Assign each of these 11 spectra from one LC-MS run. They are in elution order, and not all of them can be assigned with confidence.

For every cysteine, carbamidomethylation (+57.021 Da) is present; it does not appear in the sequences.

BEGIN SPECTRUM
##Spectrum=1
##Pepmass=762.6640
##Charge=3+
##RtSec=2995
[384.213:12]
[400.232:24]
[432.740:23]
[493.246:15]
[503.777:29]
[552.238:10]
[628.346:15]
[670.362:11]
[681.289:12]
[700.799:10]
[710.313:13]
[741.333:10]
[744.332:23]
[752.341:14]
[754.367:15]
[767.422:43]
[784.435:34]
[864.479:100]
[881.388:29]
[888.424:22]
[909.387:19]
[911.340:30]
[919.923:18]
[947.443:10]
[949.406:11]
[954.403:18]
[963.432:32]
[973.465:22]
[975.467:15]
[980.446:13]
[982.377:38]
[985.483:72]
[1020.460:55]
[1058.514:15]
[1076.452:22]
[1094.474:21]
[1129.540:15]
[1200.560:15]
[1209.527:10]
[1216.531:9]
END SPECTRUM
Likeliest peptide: HAEVDEDDACSGSQGVEVPQR with an M+1 precursor
Certainty: high, 85%
Also possible: another sequence or form, very low, 15%
Molecular formula: C90H141N29O39S; Matched intensity: 18%; Bond coverage: 7 of 20; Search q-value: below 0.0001; Species: Toxoplasma gondii; Neutral mass: 2284.970 Da (M+1 peak)
Peaks accounted for: 400.232 = y3; 628.346 = y5; 784.435 = y7; 552.238 = b5; 681.289 = b6; 911.340 = b8; 982.377 = b9

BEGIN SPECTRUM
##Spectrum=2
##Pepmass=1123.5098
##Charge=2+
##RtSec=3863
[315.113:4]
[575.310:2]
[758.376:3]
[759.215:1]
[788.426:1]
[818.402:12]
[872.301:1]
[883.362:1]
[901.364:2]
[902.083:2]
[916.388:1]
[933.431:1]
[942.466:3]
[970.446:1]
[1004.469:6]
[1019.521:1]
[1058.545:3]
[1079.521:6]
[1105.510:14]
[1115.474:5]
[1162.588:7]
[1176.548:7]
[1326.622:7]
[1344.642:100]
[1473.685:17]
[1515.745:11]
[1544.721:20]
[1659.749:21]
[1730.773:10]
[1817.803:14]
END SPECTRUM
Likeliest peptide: GPCLSADAEPAATADNETLEGR with an M+1 precursor
Certainty: very high, 99%
Also possible: none in contention
Molecular formula: C90H145N27O38S; Matched intensity: 83%; Bond coverage: 13 of 21; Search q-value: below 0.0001; Neutral mass: 2245.005 Da (M+1 peak)
Peaks accounted for: 575.310 = y5; 818.402 = y7; 933.431 = y8; 1004.469 = y9; 1105.510 = y10; 1176.548 = y11; 1344.642 = y13; 1473.685 = y14; 1544.721 = y15; 1659.749 = y16; 1730.773 = y17; 1817.803 = y18; 315.113 = b3; 901.364 = b9; 916.388 = y8-NH3; 1326.622 = y13-H2O; 883.362 = b9-H2O

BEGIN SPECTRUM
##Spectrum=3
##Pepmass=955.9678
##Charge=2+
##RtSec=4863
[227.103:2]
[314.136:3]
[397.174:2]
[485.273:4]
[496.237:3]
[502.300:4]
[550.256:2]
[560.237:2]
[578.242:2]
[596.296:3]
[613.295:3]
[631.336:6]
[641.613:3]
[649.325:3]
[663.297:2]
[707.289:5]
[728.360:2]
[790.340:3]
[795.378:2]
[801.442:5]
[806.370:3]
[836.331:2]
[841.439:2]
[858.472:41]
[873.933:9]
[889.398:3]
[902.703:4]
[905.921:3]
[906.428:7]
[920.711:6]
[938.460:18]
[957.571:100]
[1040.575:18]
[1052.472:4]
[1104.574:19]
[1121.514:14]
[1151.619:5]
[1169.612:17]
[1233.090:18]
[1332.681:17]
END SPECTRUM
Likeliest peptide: VPESTYEM[Oxidation]VGGLEQQVK with an M+1 precursor
Certainty: high, 90%
Also possible: none in contention
Molecular formula: C82H132N20O30S; Matched intensity: 47%; Bond coverage: 6 of 16; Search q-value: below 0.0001; Species: Toxoplasma gondii; Neutral mass: 1909.921 Da (M+1 peak)
Peaks accounted for: 502.300 = y4; 631.336 = y5; 801.442 = y7; 858.472 = y8; 1104.574 = y10; 905.921 = y16^2; 806.370 = b7; 1052.472 = b9; 485.273 = y4-NH3; 841.439 = y8-NH3; 1040.575 = y10-CH4SO; 1169.612 = y11-CH4SO; 1332.681 = y12-CH4SO; 873.933 = y16-CH4SO^2; 496.237 = b5-H2O; 889.398 = b8-CH4SO; 314.136 = internal PES; 707.289 = internal PESTYE; 906.428 = y16^2 13C

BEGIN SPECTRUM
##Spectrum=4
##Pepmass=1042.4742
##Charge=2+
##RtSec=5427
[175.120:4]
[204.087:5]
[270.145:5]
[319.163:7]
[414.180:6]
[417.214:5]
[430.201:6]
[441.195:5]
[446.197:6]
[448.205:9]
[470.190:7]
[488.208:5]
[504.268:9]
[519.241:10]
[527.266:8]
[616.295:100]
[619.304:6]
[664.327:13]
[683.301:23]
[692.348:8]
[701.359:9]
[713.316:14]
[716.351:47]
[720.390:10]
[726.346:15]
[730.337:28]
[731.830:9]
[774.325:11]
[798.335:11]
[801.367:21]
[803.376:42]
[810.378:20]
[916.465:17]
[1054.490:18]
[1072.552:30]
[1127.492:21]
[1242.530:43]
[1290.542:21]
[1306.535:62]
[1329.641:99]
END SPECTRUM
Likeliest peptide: SLSFQTIDM[Oxidation]NEANPAEGDK with an M+1 precursor
Certainty: high, 90%
Also possible: none in contention
Molecular formula: C86H135N23O35S; Matched intensity: 44%; Bond coverage: 8 of 18; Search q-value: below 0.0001; Species: Toxoplasma gondii; Neutral mass: 2082.934 Da (M+1 peak)
Peaks accounted for: 319.163 = y3; 448.205 = y4; 519.241 = y5; 616.295 = y6; 730.337 = y7; 801.367 = y8; 1306.535 = y12; 664.327 = b6; 430.201 = y4-H2O; 713.316 = y7-NH3; 1127.492 = y11-CH4SO; 1242.530 = y12-CH4SO; 270.145 = b3-H2O; 417.214 = b4-H2O; 470.190 = internal PAEGD

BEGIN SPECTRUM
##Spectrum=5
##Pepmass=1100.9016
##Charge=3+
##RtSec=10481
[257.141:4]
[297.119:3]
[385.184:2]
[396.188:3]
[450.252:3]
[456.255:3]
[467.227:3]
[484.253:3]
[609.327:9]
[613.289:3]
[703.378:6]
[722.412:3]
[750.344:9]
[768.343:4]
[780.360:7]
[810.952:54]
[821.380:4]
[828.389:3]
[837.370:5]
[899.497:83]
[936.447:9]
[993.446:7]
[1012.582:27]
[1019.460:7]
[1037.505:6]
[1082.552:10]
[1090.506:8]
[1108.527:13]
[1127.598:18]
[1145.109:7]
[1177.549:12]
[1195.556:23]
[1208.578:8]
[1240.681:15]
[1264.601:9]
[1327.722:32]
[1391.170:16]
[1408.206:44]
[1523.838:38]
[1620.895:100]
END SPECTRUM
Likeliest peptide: AQGGAVPEASEVHSVTASPPVSLDIPVSSVAPSR with an M+2 precursor
Certainty: high, 90%
Also possible: none in contention
Molecular formula: C142H232N40O50; Matched intensity: 71%; Bond coverage: 10 of 33; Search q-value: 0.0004; Species: Toxoplasma gondii; Neutral mass: 3299.683 Da (M+2 peak)
Peaks accounted for: 703.378 = y7; 899.497 = y9; 450.252 = y9^2; 1012.582 = y10; 1127.598 = y11; 1240.681 = y12; 1327.722 = y13; 1523.838 = y15; 1620.895 = y16; 810.952 = y16^2; 1408.206 = y28^2; 385.184 = b5; 484.253 = b6; 297.119 = b4-NH3; 467.227 = b6-NH3; 456.255 = a6; 609.327 = internal PPVSLD

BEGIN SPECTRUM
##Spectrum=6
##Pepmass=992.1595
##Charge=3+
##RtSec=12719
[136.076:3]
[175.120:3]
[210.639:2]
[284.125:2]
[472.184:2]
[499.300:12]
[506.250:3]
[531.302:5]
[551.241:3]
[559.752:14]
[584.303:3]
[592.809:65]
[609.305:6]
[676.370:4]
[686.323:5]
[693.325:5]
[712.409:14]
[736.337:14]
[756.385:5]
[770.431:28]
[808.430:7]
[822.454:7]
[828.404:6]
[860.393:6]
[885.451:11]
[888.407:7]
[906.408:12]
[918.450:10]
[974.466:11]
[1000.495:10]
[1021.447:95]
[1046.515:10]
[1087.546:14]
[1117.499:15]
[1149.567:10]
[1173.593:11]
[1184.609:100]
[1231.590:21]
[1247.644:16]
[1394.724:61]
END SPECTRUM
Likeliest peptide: RMDGEFVADPLYGGAPLPPYDNVPINR with an M+1 precursor
Certainty: high, 90%
Also possible: none in contention
Molecular formula: C134H201N35O40S; Matched intensity: 67%; Bond coverage: 10 of 26; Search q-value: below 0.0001; Species: Toxoplasma gondii; Neutral mass: 2973.457 Da (M+1 peak)
Peaks accounted for: 175.120 = y1; 499.300 = y4; 712.409 = y6; 1087.546 = y9; 1184.609 = y10; 592.809 = y10^2; 1394.724 = y12; 906.408 = b8; 1021.447 = b9; 559.752 = b10^2; 1231.590 = b11; 584.303 = y10-NH3^2; 888.407 = b8-H2O; 551.241 = b10-NH3^2; 284.125 = internal ADP; 136.076 = immonium Y

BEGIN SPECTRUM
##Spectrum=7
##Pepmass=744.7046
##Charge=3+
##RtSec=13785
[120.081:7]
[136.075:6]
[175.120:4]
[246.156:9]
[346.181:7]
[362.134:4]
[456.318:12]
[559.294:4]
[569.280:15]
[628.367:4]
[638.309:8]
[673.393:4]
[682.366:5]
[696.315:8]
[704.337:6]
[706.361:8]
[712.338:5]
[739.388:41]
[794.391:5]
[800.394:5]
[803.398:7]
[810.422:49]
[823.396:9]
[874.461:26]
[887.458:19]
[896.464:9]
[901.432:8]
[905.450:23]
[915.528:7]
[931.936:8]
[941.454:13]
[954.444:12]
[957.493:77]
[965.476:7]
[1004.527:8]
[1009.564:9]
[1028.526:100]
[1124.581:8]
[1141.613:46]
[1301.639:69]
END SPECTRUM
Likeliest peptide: VVM[Oxidation]LDENLCLAFAGLHADAR with an M+1 precursor
Certainty: high, 95%
Also possible: none in contention
Molecular formula: C96H155N27O30S2; Matched intensity: 64%; Bond coverage: 11 of 19; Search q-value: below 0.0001; Species: Toxoplasma gondii; Neutral mass: 2231.092 Da (M+1 peak)
Peaks accounted for: 175.120 = y1; 246.156 = y2; 569.280 = y5; 682.366 = y6; 739.388 = y7; 810.422 = y8; 957.493 = y9; 1028.526 = y10; 1141.613 = y11; 1301.639 = y12; 346.181 = b3; 1124.581 = y11-NH3; 120.081 = immonium F

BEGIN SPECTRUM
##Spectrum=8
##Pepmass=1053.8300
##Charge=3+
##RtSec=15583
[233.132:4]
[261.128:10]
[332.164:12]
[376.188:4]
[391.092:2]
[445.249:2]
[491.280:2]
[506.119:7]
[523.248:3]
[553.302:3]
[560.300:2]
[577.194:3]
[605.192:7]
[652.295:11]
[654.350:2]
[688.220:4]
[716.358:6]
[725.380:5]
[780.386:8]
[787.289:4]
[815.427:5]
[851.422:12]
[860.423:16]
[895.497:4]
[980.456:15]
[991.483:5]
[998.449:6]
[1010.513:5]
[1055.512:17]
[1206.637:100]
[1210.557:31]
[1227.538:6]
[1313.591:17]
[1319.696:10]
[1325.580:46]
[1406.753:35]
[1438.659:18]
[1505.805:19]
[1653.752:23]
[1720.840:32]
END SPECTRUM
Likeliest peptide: M[Oxidation]LALFDLIDTNQDNTIDTEEAKEW[Dioxidation]SAK
Certainty: very low, 35%
Also possible: another sequence or form, moderate, 65%
Neutral mass: 3158.468 Da
Peaks accounted for: 523.248 = y4; 652.295 = y5; 780.386 = y6; 851.422 = y7; 980.456 = y8; 1210.557 = y10; 1325.580 = y11; 1438.659 = y12; 1653.752 = y14; 261.128 = b2; 332.164 = b3; 445.249 = b4; 233.132 = a2; 376.188 = internal LFD

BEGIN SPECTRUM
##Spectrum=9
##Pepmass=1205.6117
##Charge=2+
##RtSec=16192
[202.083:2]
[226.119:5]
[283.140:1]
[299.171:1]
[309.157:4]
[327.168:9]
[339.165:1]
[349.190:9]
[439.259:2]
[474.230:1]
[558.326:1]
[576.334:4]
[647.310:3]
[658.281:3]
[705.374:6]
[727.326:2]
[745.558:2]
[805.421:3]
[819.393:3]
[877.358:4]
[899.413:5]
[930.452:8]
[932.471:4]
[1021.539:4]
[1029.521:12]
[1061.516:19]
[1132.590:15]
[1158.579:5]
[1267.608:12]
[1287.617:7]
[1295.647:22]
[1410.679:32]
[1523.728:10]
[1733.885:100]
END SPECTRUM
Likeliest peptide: SNFPQTPLIDYAEQVEQVTTK with an M+2 precursor
Certainty: high, 90%
Also possible: none in contention
Molecular formula: C107H166N26O37; Matched intensity: 64%; Bond coverage: 7 of 20; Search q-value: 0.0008; Species: Toxoplasma gondii; Neutral mass: 2409.209 Da (M+2 peak)
Peaks accounted for: 576.334 = y5; 705.374 = y6; 1132.590 = y10; 1295.647 = y11; 1410.679 = y12; 1733.885 = y15; 202.083 = b2; 558.326 = y5-H2O; 1021.539 = y18-H2O^2; 658.281 = b6-NH3; 226.119 = internal PQ; 309.157 = internal PQT-H2O; 327.168 = internal PQT

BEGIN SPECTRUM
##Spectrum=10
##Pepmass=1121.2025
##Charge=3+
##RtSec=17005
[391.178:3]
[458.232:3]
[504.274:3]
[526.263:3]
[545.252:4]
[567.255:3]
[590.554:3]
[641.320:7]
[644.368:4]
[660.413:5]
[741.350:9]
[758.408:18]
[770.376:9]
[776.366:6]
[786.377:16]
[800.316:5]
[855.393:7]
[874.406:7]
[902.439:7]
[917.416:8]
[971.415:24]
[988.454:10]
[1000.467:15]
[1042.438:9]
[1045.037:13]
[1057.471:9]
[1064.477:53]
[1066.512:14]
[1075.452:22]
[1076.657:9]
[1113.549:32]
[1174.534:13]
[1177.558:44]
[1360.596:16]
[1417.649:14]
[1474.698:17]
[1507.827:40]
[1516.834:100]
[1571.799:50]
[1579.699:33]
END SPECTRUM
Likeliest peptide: DKDVNDVSDSVEGIADEPALILFM[Oxidation]EHLDEK with an M+2 precursor
Certainty: high, 90%
Also possible: none in contention
Molecular formula: C144H227N35O55S; Matched intensity: 49%; Bond coverage: 13 of 29; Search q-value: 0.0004; Neutral mass: 3360.586 Da (M+2 peak)
Peaks accounted for: 391.178 = y3; 504.274 = y4; 641.320 = y5; 770.376 = y6; 917.416 = y7; 1064.477 = y8; 1177.558 = y9; 1571.799 = y13; 458.232 = b4; 786.377 = b7; 1075.452 = b10; 1174.534 = b11; 1360.596 = b13; 1507.827 = y13-CH4SO; 855.393 = b8-H2O; 971.415 = b9-NH3; 1057.471 = b10-H2O

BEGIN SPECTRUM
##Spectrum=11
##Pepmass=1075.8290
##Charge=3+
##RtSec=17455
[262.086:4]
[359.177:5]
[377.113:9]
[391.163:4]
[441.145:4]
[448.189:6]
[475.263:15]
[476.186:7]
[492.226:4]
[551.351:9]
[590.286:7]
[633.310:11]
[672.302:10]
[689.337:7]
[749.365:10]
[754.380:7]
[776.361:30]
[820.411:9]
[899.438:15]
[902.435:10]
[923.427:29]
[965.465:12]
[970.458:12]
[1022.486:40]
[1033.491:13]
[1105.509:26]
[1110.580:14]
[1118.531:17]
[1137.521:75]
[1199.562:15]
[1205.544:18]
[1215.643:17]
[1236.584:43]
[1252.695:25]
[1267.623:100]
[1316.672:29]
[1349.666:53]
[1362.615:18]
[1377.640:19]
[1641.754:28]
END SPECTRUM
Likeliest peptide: M[Oxidation]NDVTIQQTTQGYCAFLVDVFGEDGKDR with an M+2 precursor
Certainty: moderate, 65%
Also possible: M[Oxidation]NDVTIQQ[Deamidated]TTQGYCAFLVDVFGEDGKDR with an M+1 precursor, very low, 10%; M[Oxidation]NDVTIQ[Deamidated]QTTQGYCAFLVDVFGEDGKDR with an M+1 precursor, very low, 5%; M[Oxidation]NDVTIQQTTQ[Deamidated]GYCAFLVDVFGEDGKDR with an M+1 precursor, very low, 5%
The 1 Da shift has two readings: isotope or deamidation.
Species: Toxoplasma gondii; Neutral mass: 3224.465 Da (M+2 peak)
Peaks accounted for for the leading candidate: 475.263 = y4; 590.286 = y5; 776.361 = y7; 923.427 = y8; 1022.486 = y9; 1137.521 = y10; 1236.584 = y11; 1349.666 = y12; 262.086 = b2; 377.113 = b3; 476.186 = b4; 672.302 = b6-H2O; 448.189 = a4; 492.226 = internal CAFL

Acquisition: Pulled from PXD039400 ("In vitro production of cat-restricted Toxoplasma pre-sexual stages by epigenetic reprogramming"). Species listed for the study: Homo sapiens and Toxoplasma gondii RH. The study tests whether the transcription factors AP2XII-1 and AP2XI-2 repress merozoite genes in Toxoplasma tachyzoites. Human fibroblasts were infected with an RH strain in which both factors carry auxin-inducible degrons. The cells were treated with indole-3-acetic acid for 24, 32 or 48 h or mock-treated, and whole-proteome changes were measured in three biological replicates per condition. Experimental condition: strain: RH AP2XII-1 mAID / AP2XI-2 mAID; material: infected human foreskin fibroblast cells; genotype: AP2XII-1 and AP2XI-2 conditional double knockdown (auxin-inducible degron); treatment: indole-3-acetic acid (AP2 depletion); time: 48 h; medium: DMEM with 10% fetal bovine serum. Enzyme used for proteolysis: trypsin. Measurements were performed with Q Exactive HF as the instrument.